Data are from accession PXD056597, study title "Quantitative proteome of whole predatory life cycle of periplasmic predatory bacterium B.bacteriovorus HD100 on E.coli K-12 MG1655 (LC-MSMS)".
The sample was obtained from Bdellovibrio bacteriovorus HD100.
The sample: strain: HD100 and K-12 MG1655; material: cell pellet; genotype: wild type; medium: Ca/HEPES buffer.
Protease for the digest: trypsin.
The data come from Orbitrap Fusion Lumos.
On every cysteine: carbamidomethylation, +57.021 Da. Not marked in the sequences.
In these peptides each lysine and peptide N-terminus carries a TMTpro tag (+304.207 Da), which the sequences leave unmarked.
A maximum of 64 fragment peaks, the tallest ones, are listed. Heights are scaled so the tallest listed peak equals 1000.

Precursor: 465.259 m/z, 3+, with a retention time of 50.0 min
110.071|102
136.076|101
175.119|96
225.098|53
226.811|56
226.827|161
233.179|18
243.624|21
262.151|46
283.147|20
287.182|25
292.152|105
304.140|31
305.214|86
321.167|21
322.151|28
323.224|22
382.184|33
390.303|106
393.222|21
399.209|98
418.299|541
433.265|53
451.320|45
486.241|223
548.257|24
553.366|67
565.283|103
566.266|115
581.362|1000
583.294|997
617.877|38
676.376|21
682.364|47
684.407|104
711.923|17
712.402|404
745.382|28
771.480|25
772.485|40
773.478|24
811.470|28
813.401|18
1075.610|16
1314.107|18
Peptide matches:
  IYMVPSHSR, near certain, 99%
Mods: only the fixed ones; Formula: C56[13C]7H101N15[15N]2O16S; Intensity explained: 87%; Backbone bonds with an ion: 8 of 8; Measured neutral mass: 1392.755 Da; Order not shown by the fragments: none
Fragment annotation: 581.362 b(2), 583.294 y(5), 418.299 b(1), 712.402 b(3), 486.241 y(4), 566.266 y(5)-NH3, 390.303 a(1), 292.152 y(5) 2+, 684.407 a(3), 565.283 y(5)-H2O, 110.071 imm(H), 136.076 imm(Y), 399.209 y(3), 175.119 y(1), 305.214 cleaved tag, 553.366 a(2), 225.098 internal-SH, 682.364 y(6), 262.151 y(2), 382.184 y(3)-NH3, 304.140 internal-PSH-H2O, 811.470 b(4), 322.151 internal-PSH, 243.624 y(4) 2+, 283.147 y(5)-H2O 2+, 813.401 y(7)